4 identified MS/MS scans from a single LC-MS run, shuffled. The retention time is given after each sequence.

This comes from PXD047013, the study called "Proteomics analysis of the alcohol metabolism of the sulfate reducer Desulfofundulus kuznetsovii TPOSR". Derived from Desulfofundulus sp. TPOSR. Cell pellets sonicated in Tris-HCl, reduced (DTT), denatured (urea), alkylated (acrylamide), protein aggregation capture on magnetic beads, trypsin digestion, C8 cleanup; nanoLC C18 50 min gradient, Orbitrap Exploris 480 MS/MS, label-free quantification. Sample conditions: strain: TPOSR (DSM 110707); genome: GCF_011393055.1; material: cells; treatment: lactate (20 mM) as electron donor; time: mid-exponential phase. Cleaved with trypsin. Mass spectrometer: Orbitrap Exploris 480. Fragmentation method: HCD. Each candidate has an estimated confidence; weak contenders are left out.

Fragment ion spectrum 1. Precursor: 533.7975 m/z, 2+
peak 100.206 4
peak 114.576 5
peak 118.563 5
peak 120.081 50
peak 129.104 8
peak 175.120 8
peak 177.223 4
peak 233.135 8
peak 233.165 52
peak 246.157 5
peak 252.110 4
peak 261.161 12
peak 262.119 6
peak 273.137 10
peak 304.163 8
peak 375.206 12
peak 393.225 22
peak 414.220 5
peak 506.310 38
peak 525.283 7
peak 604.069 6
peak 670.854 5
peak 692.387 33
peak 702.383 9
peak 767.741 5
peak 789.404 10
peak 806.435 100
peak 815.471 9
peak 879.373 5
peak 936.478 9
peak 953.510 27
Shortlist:
#1 LFNWLFAR	confident
Peak identities: 120.081: imm(F), 175.120: y1, 233.165: a2, 246.157: y2, 261.161: b2, 262.119: FN internal, 375.206: b3, 393.225: y3, 506.310: y4, 525.283: precursor-NH3²⁺, 692.387: y5, 789.404: y6-NH3, 806.435: y6, 936.478: y7-NH3, 953.510: y7
Elution time: 45.5 minutes

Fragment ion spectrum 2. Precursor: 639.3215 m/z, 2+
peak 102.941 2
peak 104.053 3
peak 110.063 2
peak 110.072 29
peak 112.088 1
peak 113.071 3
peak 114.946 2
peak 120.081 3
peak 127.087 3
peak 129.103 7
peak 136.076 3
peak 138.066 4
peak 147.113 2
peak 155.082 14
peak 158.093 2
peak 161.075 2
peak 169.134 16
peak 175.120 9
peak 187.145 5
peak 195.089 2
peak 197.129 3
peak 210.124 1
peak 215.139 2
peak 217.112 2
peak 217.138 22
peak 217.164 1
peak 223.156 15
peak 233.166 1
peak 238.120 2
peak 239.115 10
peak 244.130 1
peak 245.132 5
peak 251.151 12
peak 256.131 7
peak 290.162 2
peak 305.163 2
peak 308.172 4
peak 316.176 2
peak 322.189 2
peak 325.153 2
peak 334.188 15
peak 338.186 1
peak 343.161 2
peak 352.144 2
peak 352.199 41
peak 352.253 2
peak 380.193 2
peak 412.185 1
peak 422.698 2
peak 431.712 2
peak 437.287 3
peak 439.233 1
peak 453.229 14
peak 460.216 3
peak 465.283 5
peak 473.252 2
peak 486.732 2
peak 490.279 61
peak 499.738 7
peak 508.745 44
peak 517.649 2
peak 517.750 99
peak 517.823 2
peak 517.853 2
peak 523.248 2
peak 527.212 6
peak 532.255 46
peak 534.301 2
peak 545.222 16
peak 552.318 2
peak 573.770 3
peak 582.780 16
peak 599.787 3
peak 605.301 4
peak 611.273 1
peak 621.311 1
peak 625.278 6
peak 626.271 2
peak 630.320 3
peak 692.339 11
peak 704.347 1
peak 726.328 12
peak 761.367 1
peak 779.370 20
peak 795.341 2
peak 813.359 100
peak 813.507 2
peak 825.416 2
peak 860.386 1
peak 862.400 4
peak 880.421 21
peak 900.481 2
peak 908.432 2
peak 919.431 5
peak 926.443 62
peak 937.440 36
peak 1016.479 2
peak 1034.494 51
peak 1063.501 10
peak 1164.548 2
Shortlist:
#1 ITHISTGDMFR	confident
Peak identities: 104.053: imm(M), 110.072: imm(H), 112.088: imm(R-NH3), 120.081: imm(F), 158.093: y1-NH3, 175.120: y1, 187.145: a2, 197.129: b2-H2O, 215.139: b2, 223.156: HI-CO internal, 239.115: TH internal, 251.151: HI internal, 305.163: y2-NH3, 322.189: y2, 334.188: b3-H2O, 338.186: HIS internal, 352.199: b3, 437.287: a4, 439.233: THIS internal, 453.229: y3, 465.283: b4, 523.248: y9-H2O²⁺, 532.255: y9²⁺, 534.301: b5-H2O, 552.318: b5, 573.770: y10-H2O²⁺, 582.780: y10²⁺, 625.278: y5, 630.320: precursor-H2O²⁺, 726.328: y6, 795.341: y7-H2O, 813.359: y7, 825.416: b8, 908.432: y8-H2O, 926.443: y8, 1063.501: y9, 1164.548: y10
Elution time: 21.5 minutes

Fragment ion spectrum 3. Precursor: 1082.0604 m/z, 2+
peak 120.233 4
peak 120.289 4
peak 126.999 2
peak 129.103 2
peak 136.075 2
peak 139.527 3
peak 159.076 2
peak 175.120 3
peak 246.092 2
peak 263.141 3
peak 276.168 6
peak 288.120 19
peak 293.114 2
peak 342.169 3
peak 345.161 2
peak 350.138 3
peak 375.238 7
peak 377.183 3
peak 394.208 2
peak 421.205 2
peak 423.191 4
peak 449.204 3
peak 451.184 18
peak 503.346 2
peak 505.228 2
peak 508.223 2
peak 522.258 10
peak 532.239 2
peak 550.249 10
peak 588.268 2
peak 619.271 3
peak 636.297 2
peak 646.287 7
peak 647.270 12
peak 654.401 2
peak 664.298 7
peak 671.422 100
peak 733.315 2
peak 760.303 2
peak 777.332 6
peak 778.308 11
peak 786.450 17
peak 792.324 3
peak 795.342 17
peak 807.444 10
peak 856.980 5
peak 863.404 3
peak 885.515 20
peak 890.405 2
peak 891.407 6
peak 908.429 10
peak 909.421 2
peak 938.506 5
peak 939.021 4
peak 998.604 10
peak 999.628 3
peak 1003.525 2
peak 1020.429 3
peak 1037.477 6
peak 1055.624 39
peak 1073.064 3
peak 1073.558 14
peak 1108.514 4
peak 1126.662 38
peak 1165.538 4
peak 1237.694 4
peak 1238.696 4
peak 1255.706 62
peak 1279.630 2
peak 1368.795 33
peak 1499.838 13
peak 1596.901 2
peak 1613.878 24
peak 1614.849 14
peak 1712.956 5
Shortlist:
#1 TGEYVNMIEAGIVDPAKVTR	confident
Peak identities: 136.075: imm(Y), 159.076: b2, 175.120: y1, 246.092: NM internal, 263.141: YV internal, 276.168: y2, 288.120: b3, 293.114: EY internal, 345.161: VNM internal, 350.138: GEY internal, 375.238: y3, 377.183: YVN internal, 423.191: a4, 449.204: GEYV internal, 451.184: b4, 508.223: YVNM internal, 522.258: a5, 532.239: b5-H2O, 550.249: b5, 646.287: b6-H2O, 647.270: b6-NH3, 654.401: y6-NH3, 664.298: b6, 671.422: y6, 777.332: b7-H2O, 778.308: b7-NH3, 786.450: y7, 795.342: b7, 807.444: y15²⁺, 856.980: y16²⁺, 885.515: y8, 890.405: b8-H2O, 891.407: b8-NH3, 908.429: b8, 938.506: y17²⁺, 998.604: y9, 1020.429: b9-NH3, 1037.477: b9, 1055.624: y10, 1073.064: precursor-H2O²⁺, 1073.558: precursor-NH3²⁺, 1108.514: b10, 1126.662: y11, 1165.538: b11, 1237.694: y12-H2O, 1238.696: y12-NH3, 1255.706: y12, 1368.795: y13, 1499.838: y14, 1613.878: y15, 1712.956: y16
Elution time: 48.6 minutes

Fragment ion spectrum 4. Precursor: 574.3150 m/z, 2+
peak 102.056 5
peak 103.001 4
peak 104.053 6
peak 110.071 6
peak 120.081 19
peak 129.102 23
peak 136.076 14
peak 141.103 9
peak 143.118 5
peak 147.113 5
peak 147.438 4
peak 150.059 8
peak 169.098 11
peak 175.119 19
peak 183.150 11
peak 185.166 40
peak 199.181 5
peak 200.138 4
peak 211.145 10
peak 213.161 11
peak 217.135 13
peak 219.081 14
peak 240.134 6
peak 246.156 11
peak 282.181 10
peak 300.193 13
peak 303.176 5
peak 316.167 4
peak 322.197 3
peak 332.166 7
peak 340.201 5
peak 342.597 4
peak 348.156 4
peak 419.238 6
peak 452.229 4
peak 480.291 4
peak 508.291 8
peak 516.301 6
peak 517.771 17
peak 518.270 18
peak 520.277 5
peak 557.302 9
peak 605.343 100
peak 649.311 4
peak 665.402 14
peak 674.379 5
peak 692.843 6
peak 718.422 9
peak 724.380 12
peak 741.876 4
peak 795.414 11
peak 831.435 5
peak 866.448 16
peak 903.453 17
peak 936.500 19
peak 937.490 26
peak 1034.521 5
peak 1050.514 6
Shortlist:
#1 LPAAAGFLMEK	confident
Peak identities: 102.056: imm(E), 104.053: imm(M), 120.081: imm(F), 129.102: y1-H2O, 147.113: y1, 183.150: a2, 211.145: b2, 240.134: PAA internal, 282.181: b3, 517.771: y10²⁺, 518.270: y10²⁺ M+1, 520.277: y4, 724.380: y6, 795.414: y7, 866.448: y8, 937.490: y9, 1034.521: y10
Elution time: 31.8 minutes